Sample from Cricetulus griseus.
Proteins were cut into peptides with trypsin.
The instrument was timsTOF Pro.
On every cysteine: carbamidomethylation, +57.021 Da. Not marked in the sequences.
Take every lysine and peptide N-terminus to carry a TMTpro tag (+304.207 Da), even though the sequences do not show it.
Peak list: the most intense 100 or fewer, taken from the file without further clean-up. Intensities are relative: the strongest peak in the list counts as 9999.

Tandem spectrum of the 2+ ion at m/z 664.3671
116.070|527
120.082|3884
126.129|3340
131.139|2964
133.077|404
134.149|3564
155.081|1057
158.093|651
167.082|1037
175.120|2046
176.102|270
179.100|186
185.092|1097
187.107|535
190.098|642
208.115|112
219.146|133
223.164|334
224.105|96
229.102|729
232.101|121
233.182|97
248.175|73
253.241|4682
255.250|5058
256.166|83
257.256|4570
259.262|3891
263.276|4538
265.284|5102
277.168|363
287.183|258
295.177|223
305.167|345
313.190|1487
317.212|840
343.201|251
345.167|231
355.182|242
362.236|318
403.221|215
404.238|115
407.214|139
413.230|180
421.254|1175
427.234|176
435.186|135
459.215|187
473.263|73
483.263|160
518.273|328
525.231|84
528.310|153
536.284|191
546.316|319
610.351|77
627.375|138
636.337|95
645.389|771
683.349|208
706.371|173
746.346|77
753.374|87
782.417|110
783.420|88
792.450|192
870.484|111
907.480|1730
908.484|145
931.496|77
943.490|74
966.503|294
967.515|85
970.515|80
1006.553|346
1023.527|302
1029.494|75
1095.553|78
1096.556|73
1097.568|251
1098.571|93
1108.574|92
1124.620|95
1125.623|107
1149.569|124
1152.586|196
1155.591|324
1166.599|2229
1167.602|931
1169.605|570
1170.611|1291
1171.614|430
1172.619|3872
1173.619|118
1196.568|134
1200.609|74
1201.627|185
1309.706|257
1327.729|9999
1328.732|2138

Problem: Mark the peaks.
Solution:
  1327.729 precursor
  120.082 imm. F
  134.149 tag reporter
  126.129 tag reporter
  131.139 tag reporter
  1328.732 precursor isotope
  175.120 y1
  907.480 b6
  421.254 y3
  645.389 b4
  158.093 y1-NH3
  1006.553 b7
  518.273 y4-H2O
  546.316 b3
  362.236 b1
  966.503 y8
  683.349 y5
  792.450 b5
  536.284 y4
  528.310 b3-H2O
  908.484 b6 isotope
  627.375 b4-H2O
  782.417 y6
  783.420 y6 isotope
  967.515 y8 isotope

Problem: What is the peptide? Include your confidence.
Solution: {"GPSVFDVFR": "99%"}

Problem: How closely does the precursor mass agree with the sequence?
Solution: Theoretical m/z 664.3701; mass error -4.5 ppm.

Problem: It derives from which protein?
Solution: Neutral alpha-glucosidase AB (Ganab, A0A8C2MU62), residues 391 to 399 (other genes whose proteins hold it: 1).